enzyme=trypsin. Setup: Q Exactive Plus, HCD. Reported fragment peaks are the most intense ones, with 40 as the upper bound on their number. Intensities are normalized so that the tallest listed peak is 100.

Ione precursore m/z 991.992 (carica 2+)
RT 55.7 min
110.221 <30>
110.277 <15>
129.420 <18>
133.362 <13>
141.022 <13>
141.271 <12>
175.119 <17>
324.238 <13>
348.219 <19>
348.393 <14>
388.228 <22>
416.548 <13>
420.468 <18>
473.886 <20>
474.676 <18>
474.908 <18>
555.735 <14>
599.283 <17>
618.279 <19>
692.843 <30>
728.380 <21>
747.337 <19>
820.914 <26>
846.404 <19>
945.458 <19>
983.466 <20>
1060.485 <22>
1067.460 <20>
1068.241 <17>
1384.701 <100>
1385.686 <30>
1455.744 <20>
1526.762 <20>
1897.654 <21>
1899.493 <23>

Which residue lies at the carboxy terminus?
Arginine, R.

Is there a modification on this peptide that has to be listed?
No modification to report.

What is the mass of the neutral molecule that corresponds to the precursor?
1981.969 Da, i.e. (m/z − 1.00728) × 2.

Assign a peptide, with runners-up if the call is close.
VNENAAPVKDVVEDDVNR 0.99

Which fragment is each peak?
175.119: y1 | 388.228: y3 | 599.283: b6 | 618.279: y5 | 692.843: y12++ | 728.380: y13++ | 747.337: y6 | 820.914: y15++ | 846.404: y7 | 945.458: y8 | 983.466: parent-NH3++ | 1060.485: y9 | 1384.701: y12 | 1455.744: y13 | 1526.762: y14

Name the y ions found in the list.
y1, y3, y5, y6, y7, y8, y9, y12, y13, y14 and y15.